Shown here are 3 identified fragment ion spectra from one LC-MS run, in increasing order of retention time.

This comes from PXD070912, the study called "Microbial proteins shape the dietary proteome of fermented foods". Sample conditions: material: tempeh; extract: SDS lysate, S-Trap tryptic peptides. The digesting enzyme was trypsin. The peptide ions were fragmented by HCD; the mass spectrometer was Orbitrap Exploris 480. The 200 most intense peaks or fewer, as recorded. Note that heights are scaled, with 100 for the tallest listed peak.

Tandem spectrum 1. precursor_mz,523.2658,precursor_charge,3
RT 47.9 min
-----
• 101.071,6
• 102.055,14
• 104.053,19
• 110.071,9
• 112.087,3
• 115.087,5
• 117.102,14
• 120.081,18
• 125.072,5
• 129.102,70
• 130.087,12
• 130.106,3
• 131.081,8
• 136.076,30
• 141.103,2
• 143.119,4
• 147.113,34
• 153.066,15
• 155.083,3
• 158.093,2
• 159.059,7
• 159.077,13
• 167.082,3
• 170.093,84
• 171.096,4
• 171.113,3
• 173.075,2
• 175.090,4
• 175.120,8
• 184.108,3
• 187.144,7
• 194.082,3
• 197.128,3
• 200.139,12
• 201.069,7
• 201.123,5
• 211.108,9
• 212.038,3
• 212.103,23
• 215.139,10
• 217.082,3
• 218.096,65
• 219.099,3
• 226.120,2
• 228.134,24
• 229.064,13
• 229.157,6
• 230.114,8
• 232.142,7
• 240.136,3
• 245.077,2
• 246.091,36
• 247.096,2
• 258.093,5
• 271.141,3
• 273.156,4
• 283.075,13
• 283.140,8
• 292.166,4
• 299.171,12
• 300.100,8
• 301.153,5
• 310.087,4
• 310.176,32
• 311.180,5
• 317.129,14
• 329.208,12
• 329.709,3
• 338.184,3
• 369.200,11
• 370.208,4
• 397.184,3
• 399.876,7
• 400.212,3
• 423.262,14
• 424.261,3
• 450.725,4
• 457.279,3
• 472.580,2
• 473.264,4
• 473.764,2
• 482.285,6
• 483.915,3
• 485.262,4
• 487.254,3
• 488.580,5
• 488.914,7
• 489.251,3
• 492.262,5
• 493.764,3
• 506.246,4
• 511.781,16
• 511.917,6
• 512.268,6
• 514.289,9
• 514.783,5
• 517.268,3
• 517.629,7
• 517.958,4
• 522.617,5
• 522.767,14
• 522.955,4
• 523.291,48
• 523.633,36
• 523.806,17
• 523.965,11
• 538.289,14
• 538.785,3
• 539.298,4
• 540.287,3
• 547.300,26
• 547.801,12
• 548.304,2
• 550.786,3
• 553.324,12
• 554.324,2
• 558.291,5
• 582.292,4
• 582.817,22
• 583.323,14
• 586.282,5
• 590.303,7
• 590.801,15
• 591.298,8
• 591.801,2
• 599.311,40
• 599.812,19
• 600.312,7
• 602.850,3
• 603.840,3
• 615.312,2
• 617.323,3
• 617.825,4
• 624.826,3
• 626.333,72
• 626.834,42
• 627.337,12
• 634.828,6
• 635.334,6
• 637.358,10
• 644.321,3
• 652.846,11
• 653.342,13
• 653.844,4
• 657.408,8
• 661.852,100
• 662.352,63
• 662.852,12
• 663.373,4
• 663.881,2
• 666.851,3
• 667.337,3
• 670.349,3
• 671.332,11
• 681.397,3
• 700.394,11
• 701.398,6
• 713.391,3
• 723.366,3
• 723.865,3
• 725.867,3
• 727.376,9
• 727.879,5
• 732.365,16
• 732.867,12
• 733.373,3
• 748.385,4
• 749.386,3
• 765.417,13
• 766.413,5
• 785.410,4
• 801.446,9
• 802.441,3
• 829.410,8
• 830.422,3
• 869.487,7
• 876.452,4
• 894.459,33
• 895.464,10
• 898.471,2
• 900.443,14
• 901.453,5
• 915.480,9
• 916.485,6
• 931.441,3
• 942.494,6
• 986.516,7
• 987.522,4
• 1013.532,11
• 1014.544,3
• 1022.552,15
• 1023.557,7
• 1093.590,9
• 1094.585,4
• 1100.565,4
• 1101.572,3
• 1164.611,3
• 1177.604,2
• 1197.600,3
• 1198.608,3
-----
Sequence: NMASAAKEQVDIYK
Probability correct: 0.99
Observed mass: 1566.776 Da
Order not fixed by the main ion series: none
Fragment annotation: y(12)++ (661.852), y(11)++ (626.333), y(1)-H2O+ (129.102), a(2)+ (218.096), y(12)++ 13C (662.352), y(11)++ 13C (626.834), b(2)+ (246.091), y(1)+ (147.113), y(7)+ (894.459), y(2)+ (310.176), imm Y (136.076), y(9)++ (547.300), internal QV (228.134), internal ASA-H2O (212.103), y(10)++ (582.817), imm M (104.053), y(8)++ (511.781), y(8)+ (1022.552), imm E (102.055), y(10)++ 13C (583.323), b(3)+ (317.129), y(3)+ (423.262), y(4)+ (538.289), b(2)-NH3+ (229.064), y(6)+ (765.417), internal AS (159.077), y(12)-NH3++ (653.342), y(1)-NH3+ (130.087), y(12)++ 13C2 (662.852), y(9)++ 13C (547.801), internal AK (200.139), y(11)++ 13C2 (627.337), y(12)-H2O++ (652.846), y(7)+ 13C (895.464), y(5)+ (637.358), y(13)++ (727.376), y(9)+ (1093.590), internal ASA (230.114), b(3)-NH3+ (300.100), internal AS-CO (131.081), y(8)+ 13C (1023.557), imm Q (101.071), internal ASAA (301.153), y(13)++ 13C (727.879), y(2)+ 13C (311.180), y(12)-NH3++ 13C (653.844), y(2)-H2O+ (292.166), y(7)-H2O+ (876.452), y(6)-NH3+ (748.385), y(9)+ 13C (1094.585), y(11)-NH3++ (617.825), y(1)-H2O+ 13C (130.106), a(2)+ 13C (219.099), y(11)-H2O++ (617.323), b(9)+ (931.441), y(6)-NH3+ 13C (749.386), y(9)++ 13C2 (548.304), b(2)+ 13C (247.096)

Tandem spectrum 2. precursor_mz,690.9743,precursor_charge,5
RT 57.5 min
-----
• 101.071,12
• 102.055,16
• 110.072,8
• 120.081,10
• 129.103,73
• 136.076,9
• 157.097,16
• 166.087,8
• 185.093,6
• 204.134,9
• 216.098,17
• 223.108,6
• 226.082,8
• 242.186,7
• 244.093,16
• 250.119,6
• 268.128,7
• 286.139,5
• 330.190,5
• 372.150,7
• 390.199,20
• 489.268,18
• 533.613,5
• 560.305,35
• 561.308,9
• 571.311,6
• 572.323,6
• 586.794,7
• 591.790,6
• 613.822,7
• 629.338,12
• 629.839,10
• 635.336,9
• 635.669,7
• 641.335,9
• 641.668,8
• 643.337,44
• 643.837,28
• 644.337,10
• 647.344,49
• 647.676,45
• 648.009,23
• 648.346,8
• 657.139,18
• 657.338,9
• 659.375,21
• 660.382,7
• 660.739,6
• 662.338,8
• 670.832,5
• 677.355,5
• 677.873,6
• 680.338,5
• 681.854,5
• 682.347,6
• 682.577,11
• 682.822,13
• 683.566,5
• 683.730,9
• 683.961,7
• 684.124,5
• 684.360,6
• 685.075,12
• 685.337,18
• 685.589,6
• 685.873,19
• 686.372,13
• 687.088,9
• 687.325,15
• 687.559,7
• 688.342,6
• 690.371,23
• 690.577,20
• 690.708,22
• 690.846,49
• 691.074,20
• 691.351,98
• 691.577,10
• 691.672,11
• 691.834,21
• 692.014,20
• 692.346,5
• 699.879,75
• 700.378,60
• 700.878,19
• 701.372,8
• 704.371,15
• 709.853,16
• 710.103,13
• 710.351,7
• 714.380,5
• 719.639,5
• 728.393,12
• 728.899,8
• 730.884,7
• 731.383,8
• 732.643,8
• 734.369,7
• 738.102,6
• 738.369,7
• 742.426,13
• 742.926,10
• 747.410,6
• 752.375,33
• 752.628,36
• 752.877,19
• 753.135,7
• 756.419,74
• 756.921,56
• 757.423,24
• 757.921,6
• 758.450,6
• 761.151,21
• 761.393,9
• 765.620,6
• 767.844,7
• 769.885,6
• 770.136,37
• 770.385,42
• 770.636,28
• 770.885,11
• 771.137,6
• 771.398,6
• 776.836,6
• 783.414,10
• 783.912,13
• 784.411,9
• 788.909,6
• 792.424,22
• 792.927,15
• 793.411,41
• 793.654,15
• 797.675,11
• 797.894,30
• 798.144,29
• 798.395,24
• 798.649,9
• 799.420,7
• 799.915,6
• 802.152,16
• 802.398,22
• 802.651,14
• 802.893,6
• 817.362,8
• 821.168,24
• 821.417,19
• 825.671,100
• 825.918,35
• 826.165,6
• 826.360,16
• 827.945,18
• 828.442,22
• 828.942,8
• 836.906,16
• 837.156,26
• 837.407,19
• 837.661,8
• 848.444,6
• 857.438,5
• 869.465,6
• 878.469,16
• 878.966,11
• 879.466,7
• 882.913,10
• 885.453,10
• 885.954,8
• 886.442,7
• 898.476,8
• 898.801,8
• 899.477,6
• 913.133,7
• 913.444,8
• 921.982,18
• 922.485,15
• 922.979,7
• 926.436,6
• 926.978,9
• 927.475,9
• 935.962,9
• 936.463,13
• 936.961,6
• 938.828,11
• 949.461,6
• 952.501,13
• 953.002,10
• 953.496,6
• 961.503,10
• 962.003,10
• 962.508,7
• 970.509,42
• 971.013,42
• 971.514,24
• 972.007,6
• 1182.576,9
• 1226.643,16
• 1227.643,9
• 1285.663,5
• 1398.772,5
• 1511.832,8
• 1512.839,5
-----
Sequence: IKEAEEKTEGGILLPSTAQTKPQGGEVVAVGEGK
Probability correct: 0.99
Observed mass: 3449.835 Da
Order not fixed by the main ion series: I1-K2, E3-E5, E6-K7, T8-G11, P22-E26, G31-E32, G33-K34
Fragment annotation: b(13)++ (699.879), b(14)++ (756.419), y(1)-H2O+ (129.103), b(13)++ 13C (700.378), b(14)++ 13C (756.921), y(20)+++ (647.344), y(20)+++ 13C (647.676), b(12)++ (643.337), y(20)++ (970.509), y(20)++ 13C (971.013), y(6)+ (560.305), b(12)++ 13C (643.837), b(14)++ 13C2 (757.423), y(20)++ 13C2 (971.514), y(20)+++ 13C2 (648.009), b(7)+ (828.442), y(16)++ (792.424), y(7)+ (659.375), y(4)+ (390.199), b(13)++ 13C2 (700.878), y(17)++ (827.945), y(5)+ (489.268), y(19)++ (921.982), internal EGG (244.093), y(13)+ (1226.643), y(18)++ (878.469), imm E (102.055), y(16)++ 13C (792.927), y(19)++ 13C (922.485), y(16)-NH3++ (783.912), imm Q (101.071), y(15)++ (728.393), y(18)++ 13C (878.966), b(12)++ 13C2 (644.337), y(20)-H2O++ (961.503), y(16)-H2O++ (783.414), y(20)-H2O++ 13C (962.003), y(2)+ (204.134), y(6)+ 13C (561.308), y(13)+ 13C (1227.643), y(16)-NH3++ 13C (784.411), y(20)+++ 13C3 (648.346), b(26)+++ (898.476), b(14)+ (1511.832), internal EGG-H2O (226.082), y(15)++ 13C (728.899), p-NH3^5 (687.559), internal QGGE (372.150), b(2)+ (242.186), y(18)++ 13C2 (879.466), b(11)++ (586.794), y(7)+ 13C (660.382), y(13)++ (613.822), y(19)++ 13C2 (922.979), y(20)-H2O++ 13C2 (962.508), internal PST-H2O (268.128), y(14)++ (677.873), b(6)-H2O+ (682.347), b(14)-H2O++ (747.410), b(14)++ 13C3 (757.921), y(8)+ (758.450), y(20)++ 13C3 (972.007), b(5)+ (571.311), y(9)-H2O+ (869.465), b(14)+ 13C (1512.839), internal PST (286.139), b(12)+ (1285.663), y(7)++ (330.190)

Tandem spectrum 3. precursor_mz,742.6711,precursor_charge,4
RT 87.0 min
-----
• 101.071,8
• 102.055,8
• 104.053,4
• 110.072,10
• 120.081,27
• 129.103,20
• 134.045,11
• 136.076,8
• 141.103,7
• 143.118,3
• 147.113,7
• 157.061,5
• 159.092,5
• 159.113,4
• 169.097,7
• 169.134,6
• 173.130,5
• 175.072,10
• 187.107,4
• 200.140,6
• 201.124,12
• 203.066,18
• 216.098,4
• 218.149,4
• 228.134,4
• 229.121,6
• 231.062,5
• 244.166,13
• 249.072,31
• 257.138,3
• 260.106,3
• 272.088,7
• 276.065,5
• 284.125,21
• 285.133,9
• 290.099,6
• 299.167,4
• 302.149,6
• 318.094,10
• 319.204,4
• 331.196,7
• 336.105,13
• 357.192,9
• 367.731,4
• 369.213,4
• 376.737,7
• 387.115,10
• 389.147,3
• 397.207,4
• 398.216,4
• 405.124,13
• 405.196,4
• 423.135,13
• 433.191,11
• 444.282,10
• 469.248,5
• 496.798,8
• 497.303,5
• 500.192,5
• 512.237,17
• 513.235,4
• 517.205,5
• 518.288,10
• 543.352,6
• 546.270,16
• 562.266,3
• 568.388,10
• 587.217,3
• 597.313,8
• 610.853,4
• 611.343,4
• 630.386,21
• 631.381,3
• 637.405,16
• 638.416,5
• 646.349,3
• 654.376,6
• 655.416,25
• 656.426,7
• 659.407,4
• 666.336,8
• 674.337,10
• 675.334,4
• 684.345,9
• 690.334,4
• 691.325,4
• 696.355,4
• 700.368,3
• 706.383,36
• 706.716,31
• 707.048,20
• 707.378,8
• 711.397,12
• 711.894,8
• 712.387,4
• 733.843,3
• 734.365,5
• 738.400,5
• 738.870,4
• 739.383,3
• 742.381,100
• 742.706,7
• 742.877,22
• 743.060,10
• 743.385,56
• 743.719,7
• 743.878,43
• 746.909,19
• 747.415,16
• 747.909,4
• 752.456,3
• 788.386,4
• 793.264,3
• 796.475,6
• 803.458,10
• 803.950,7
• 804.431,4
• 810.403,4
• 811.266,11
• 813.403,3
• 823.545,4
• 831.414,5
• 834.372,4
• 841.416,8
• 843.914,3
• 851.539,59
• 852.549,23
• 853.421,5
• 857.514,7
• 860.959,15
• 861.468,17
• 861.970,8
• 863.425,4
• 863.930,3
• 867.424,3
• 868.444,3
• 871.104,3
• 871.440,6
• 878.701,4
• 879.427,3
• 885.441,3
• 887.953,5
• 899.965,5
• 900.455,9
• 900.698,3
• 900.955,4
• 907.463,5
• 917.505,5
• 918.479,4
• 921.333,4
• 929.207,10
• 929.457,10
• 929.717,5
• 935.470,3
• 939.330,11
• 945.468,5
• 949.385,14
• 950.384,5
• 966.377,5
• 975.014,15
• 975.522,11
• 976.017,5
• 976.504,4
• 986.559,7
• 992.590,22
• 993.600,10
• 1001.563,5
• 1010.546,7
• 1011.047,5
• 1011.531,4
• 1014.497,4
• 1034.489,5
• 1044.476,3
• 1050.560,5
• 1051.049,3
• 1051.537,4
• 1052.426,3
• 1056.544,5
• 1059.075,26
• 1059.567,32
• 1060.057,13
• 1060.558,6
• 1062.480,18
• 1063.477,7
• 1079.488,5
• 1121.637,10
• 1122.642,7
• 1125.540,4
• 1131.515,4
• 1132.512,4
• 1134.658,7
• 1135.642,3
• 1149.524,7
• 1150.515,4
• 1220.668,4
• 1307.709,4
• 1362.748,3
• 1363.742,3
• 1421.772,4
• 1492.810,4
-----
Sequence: KLQVVSPVPADIDIANSVEPVHISQIAK
Probability correct: 0.99
Observed mass: 2966.655 Da
Order not fixed by the main ion series: K1-V5, P20-V21, I23-I26
Fragment annotation: b(8)+ (851.539), y(20)+++ (706.383), y(20)+++ 13C (706.716), y(20)++ (1059.075), b(6)+ (655.416), b(8)+ 13C (852.549), y(9)+ (992.590), internal PAD (284.125), y(20)+++ 13C2 (707.048), y(1)-H2O+ (129.103), y(14)++ (746.909), internal PADID (512.237), y(16)++ 13C (861.468), y(14)++ 13C (747.415), b(6)-H2O+ (637.405), y(18)++ (975.014), y(16)++ (860.959), y(13)++ (711.397), y(2)-NH3+ (201.124), y(18)++ 13C (975.522), y(9)+ 13C (993.600), b(5)+ (568.388), imm H (110.072), y(15)++ (803.458), y(10)+ (1121.637), imm E (102.055), y(9)++ (496.798), y(13)++ 13C (711.894), imm Q (101.071), y(20)+++ 13C3 (707.378), y(16)++ 13C2 (861.970), y(19)++ (1010.546), b(7)++ (376.737), b(11)+ (1134.658), y(1)+ (147.113), y(10)+ 13C (1122.642), y(12)++ (654.376), y(7)+ (796.475), y(2)-H2O+ (200.140), y(20)-NH3++ (1050.560), y(17)++ (917.505), y(9)++ 13C (497.303), p-NH3++++ (738.400), y(18)++ 13C2 (976.017), y(19)++ 13C (1011.047), internal PADI (397.207), b(7)-H2O++ (367.731), y(2)+ (218.149), internal PADID 13C (513.235), y(11)++ (610.853), y(14)+ (1492.810), y(13)+ (1421.772), b(6)-H2O++ (319.204), y(6)+ (659.407), a(8)+ (823.545), b(13)+ (1362.748), b(13)+ 13C (1363.742), b(7)+ (752.456)
Further peaks fit a co-eluting peptide: FGPMIQC[Carbamidomethyl]DLSSDD, charge 2, m/z 742.80; its peaks: y(1)+ (134.045), y(2)+ (249.072), b(3)+ (302.149), y(3)+ (336.105), y(4)+ (423.135), b(4)+ (433.191), b(6)+ (674.337), b(7)+ (834.372), y(9)+ (1052.426), b(9)+ (1062.480)